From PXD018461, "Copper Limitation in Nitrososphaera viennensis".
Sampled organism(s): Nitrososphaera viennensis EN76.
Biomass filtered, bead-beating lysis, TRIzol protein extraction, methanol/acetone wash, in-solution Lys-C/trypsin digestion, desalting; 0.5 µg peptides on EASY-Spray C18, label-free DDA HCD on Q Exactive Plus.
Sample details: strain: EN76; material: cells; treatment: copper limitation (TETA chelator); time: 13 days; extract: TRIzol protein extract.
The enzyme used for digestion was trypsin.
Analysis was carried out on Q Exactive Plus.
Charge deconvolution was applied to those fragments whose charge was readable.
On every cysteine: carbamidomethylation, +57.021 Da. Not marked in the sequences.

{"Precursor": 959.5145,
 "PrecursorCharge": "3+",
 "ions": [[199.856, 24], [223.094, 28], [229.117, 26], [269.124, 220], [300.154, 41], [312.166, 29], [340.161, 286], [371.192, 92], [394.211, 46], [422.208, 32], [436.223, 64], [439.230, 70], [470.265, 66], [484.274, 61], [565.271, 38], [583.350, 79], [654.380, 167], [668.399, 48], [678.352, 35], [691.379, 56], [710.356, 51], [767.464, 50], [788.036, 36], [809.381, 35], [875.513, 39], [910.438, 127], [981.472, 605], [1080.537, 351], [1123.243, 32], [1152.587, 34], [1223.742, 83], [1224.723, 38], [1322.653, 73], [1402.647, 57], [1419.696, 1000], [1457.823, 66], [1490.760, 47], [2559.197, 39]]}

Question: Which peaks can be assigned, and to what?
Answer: 229.117 = EV internal | 269.124 = PGN internal | 300.154 = AEV internal | 340.161 = APGN internal | 371.192 = b4 | 436.223 = y4 | 439.230 = PGNAV internal | 470.265 = b5 | 565.271 = y5 | 583.350 = b6 | 654.380 = b7 | 678.352 = y6 | 710.356 = y14(2+) | 767.464 = b8 | 809.381 = y7 | 910.438 = y8 | 981.472 = y9 | 1080.537 = y10 | 1223.742 = b13 | 1322.653 = y13 | 1402.647 = y14-NH3 | 1419.696 = y14 | 1457.823 = b15 | 1490.760 = y15

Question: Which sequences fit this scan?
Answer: VAAEVIALKGATVYAPGNAVATMIESMAK, 99%

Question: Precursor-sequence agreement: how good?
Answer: Taking 959.5135 as the calculated m/z, the error equals +1.0 ppm.

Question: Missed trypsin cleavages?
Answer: The chain stayed uncut after K9, which makes 1.

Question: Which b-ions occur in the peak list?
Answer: b4, b5, b6, b7, b8, b13 and b15.